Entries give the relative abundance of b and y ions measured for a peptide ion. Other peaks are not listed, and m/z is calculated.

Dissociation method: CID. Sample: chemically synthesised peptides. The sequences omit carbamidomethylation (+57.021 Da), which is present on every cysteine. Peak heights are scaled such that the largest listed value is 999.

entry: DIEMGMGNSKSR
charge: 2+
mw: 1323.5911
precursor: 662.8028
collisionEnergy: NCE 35
M/Z | RelativeIntensity | Annotation
229.118 | 152 | b2
262.151 | 83 | y2
324.675 | 11 | y6++
358.161 | 265 | b3
390.195 | 77 | y7++
390.246 | 77 | y3
418.706 | 84 | y8++
477.278 | 101 | y4
484.226 | 587 | y9++
489.201 | 40 | b4
532.231 | 5 | b10++
546.223 | 178 | b5
548.747 | 699 | y10++
575.747 | 1 | b11++
591.321 | 109 | y5
605.289 | 659 | y11++
648.342 | 655 | y6
677.263 | 38 | b6
734.285 | 19 | b7
779.383 | 257 | y7
836.404 | 999 | y8
848.328 | 20 | b8
935.360 | 31 | b9
967.445 | 463 | y9
1063.455 | 17 | b10
1096.487 | 211 | y10
1150.487 | 36 | b11
1209.571 | 1 | y11
//

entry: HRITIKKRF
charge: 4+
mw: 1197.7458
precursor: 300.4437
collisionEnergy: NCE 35
M/Z | RelativeIntensity | Annotation
147.587 | 327 | b2++
150.766 | 6 | y3+++
166.086 | 249 | y1
170.105 | 2 | b4+++
204.129 | 221 | b3++
207.799 | 47 | b5+++
225.645 | 298 | y3++
231.159 | 3 | y5+++
250.498 | 198 | b6+++
254.653 | 954 | b4++
264.841 | 42 | y6+++
289.692 | 875 | y4++
293.196 | 459 | b7+++
294.167 | 145 | b2
311.195 | 418 | b5++
322.187 | 715 | y2
346.234 | 147 | y5++
354.570 | 312 | y8+++
375.243 | 564 | b6++
396.758 | 187 | y6++
407.251 | 43 | b3
439.290 | 186 | b7++
450.282 | 999 | y3
453.300 | 374 | y7++
508.299 | 378 | b4
578.377 | 34 | y4
621.383 | 64 | b5
691.461 | 4 | y5
749.478 | 2 | b6
//

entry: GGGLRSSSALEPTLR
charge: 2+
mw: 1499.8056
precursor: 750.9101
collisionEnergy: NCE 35
M/Z | RelativeIntensity | Annotation
285.156 | 14 | b4
288.203 | 24 | y2
308.164 | 2 | b7++
387.199 | 5 | b9++
389.251 | 19 | y3
400.237 | 1 | y7++
441.257 | 63 | b5
486.303 | 834 | y4
487.269 | 161 | y9++
508.262 | 14 | b11++
528.289 | 23 | b6
530.785 | 5 | y10++
607.312 | 18 | b13++
608.836 | 16 | y11++
615.321 | 70 | b7
615.346 | 70 | y5
663.854 | 8 | b14++
665.378 | 24 | y12++
693.889 | 54 | y13++
702.353 | 22 | b8
722.399 | 20 | y14++
728.430 | 159 | y6
773.390 | 32 | b9
799.467 | 57 | y7
886.474 | 192 | b10
886.499 | 192 | y8
973.531 | 101 | y9
1015.517 | 999 | b11
1060.563 | 190 | y10
1112.569 | 3 | b12
1213.617 | 28 | b13
1216.664 | 2 | y11
1326.701 | 123 | b14
//

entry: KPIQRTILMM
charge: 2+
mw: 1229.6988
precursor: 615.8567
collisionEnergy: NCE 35
M/Z | RelativeIntensity | Annotation
226.155 | 45 | b2
281.099 | 126 | y2
312.203 | 11 | b5++
339.239 | 44 | b3
394.183 | 29 | y3
419.269 | 111 | b7++
446.741 | 13 | y7++
467.298 | 162 | b4
475.811 | 514 | b8++
503.283 | 149 | y8++
507.267 | 21 | y4
541.331 | 999 | b9++
551.809 | 290 | y9++
623.399 | 50 | b5
724.446 | 29 | b6
764.416 | 81 | y6
837.531 | 184 | b7
892.474 | 214 | y7
950.615 | 151 | b8
1005.558 | 201 | y8
1081.655 | 31 | b9
1102.611 | 519 | y9
//

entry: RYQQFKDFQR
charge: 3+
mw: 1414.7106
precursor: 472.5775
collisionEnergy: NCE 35
M/Z | RelativeIntensity | Annotation
152.092 | 2 | y2++
160.589 | 1 | b2++
175.119 | 178 | y1
224.619 | 18 | b3++
283.140 | 12 | y4++
303.178 | 65 | y2
320.172 | 56 | b2
347.188 | 72 | y5++
362.182 | 18 | b5++
420.722 | 91 | y6++
426.230 | 27 | b6++
448.230 | 171 | b3
450.246 | 999 | y3
483.743 | 166 | b7++
484.751 | 29 | y7++
557.277 | 61 | b8++
565.273 | 735 | y4
576.289 | 344 | b4
621.307 | 51 | b9++
630.312 | 104 | y9++
693.368 | 197 | y5
723.357 | 290 | b5
840.436 | 40 | y6
851.452 | 15 | b6
966.479 | 2 | b7
968.495 | 2 | y7
1096.553 | 3 | y8
1113.548 | 1 | b8
//

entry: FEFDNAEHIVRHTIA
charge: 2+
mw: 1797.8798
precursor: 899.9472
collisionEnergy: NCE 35
M/Z | RelativeIntensity | Annotation
277.118 | 16 | b2
304.187 | 2 | y3
405.253 | 6 | y7++
424.187 | 26 | b3
441.246 | 48 | y4
538.304 | 12 | y9++
539.214 | 48 | b4
597.347 | 250 | y5
601.777 | 13 | b10++
630.844 | 238 | y11++
653.257 | 48 | b5
679.828 | 106 | b11++
688.357 | 62 | y12++
696.415 | 235 | y6
724.294 | 43 | b6
748.357 | 199 | b12++
761.892 | 253 | y13++
798.881 | 400 | b13++
809.499 | 221 | y7
826.413 | 28 | y14++
853.336 | 52 | b7
855.423 | 999 | b14++
946.558 | 226 | y8
990.395 | 100 | b8
1075.601 | 124 | y9
1103.479 | 183 | b9
1146.638 | 71 | y10
1202.548 | 188 | b10
1260.681 | 56 | y11
1358.649 | 105 | b11
1375.708 | 13 | y12
//